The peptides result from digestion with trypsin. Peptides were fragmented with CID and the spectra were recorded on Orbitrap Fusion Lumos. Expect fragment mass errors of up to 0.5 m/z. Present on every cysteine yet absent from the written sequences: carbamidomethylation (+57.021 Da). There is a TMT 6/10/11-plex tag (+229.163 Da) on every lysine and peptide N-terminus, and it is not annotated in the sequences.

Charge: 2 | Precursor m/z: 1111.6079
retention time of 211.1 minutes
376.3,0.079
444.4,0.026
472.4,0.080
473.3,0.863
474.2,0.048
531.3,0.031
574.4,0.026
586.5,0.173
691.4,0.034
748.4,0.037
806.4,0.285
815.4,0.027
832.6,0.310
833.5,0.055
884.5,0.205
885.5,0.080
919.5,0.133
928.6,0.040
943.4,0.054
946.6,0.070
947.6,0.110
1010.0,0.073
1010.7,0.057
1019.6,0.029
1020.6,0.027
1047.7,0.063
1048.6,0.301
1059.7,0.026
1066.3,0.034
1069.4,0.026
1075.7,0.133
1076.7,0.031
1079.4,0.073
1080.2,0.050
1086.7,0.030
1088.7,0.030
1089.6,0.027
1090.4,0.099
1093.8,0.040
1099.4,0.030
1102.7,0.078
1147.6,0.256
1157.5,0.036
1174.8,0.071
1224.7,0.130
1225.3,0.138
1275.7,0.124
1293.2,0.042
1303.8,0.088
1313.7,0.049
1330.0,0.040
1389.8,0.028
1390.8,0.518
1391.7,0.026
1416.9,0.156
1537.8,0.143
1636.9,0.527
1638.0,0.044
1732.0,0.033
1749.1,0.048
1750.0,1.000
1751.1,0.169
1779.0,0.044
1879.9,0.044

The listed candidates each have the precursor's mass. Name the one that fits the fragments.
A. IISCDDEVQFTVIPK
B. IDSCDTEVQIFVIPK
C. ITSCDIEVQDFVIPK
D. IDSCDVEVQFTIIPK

C, which is ITSCDIEVQDFVIPK. Number of matched b and y ions: 8 for A, 9 for B, 23 for C and 14 for D.

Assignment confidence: confident
Ions assigned:
| m/z | ion |
|---|---|
| 376.3 | y1 |
| 473.3 | y2 |
| 586.5 | y3 |
| 832.6 | y5 |
| 947.6 | y6 |
| 1075.7 | y7 |
| 1174.8 | y8 |
| 1303.8 | y9 |
| 1416.9 | y10 |
| 1779.0 | y13 |
| 1879.9 | y14 |
| 444.4 | b2 |
| 531.3 | b3 |
| 691.4 | b4 |
| 806.4 | b5 |
| 919.5 | b6 |
| 1048.6 | b7 |
| 1147.6 | b8 |
| 1275.7 | b9 |
| 1390.8 | b10 |
| 1537.8 | b11 |
| 1636.9 | b12 |
| 1750.0 | b13 |
| 1732.0 | b13-H2O |
| 1102.7 | precursor-H2O²⁺ |
| 474.2 | y2 M+1 |
| 833.5 | y5 M+1 |
| 1076.7 | y7 M+1 |
| 1391.7 | b10 M+1 |
| 1638.0 | b12 M+1 |
| 1751.1 | b13 M+1 |